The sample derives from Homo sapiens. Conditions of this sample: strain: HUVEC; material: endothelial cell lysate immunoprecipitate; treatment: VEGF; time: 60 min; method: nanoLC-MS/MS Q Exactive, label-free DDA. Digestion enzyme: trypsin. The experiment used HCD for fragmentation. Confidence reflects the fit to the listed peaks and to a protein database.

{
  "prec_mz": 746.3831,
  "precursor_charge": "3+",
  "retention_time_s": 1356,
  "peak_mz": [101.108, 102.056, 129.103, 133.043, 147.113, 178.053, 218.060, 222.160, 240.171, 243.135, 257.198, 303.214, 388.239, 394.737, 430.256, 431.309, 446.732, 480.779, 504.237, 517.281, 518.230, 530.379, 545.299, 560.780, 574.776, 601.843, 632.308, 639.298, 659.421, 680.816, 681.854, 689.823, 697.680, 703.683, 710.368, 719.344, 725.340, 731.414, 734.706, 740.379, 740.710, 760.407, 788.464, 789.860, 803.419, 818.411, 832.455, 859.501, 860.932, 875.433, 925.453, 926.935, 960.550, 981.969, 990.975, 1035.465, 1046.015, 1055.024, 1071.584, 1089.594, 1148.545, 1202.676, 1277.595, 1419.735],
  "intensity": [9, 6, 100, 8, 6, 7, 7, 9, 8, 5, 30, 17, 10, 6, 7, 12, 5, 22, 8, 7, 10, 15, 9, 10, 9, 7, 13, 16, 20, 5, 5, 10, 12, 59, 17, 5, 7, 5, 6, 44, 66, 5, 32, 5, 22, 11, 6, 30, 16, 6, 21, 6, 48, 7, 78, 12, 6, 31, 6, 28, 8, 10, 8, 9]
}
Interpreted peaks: 101.108 a1; 102.056 E immonium; 129.103 b2^2; 133.043 C(cam) immonium; 147.113 y1; 218.060 int. GC(cam); 240.171 b2-NH3; 243.135 int. LE; 257.198 b2; 303.214 y2; 388.239 b3; 394.737 y6^2; 430.256 y7^2; 431.309 y3; 480.779 y8^2; 517.281 b4; 518.230 b9^2; 530.379 y4; 545.299 y9^2; 574.776 b10^2; 601.843 y10^2; 632.308 b5; 639.298 b11^2; 659.421 y5; 680.816 b12-H2O^2; 681.854 y11^2; 689.823 b12^2; 703.683 y18^3; 710.368 y12^2; 719.344 b6; 725.340 b13^2; 740.379 p-H2O^3; 740.710 p-NH3^3; 788.464 y6; 789.860 b14^2; 803.419 y14^2; 818.411 b7; 859.501 y7; 860.932 y15^2; 875.433 b8; 925.453 y16^2; 960.550 y8; 981.969 y17-H2O^2; 990.975 y17^2; 1035.465 b9; 1046.015 b18^2; 1055.024 y18^2; 1071.584 y9-H2O; 1089.594 y9; 1148.545 b10; 1202.676 y10; 1277.595 b11; 1419.735 y12
Candidates:
1) KKMEDSVGC(cam)LETAEEVKRK | firm
Modified residues: carbamidomethylation on C9 | Molecular formula: C92H161N27O33S2 | Error: +3.7 ppm | Bond coverage: 18 of 18 | Source protein: Myosin-9 (MYH9, P35579) | Residues whose order the peaks leave open: none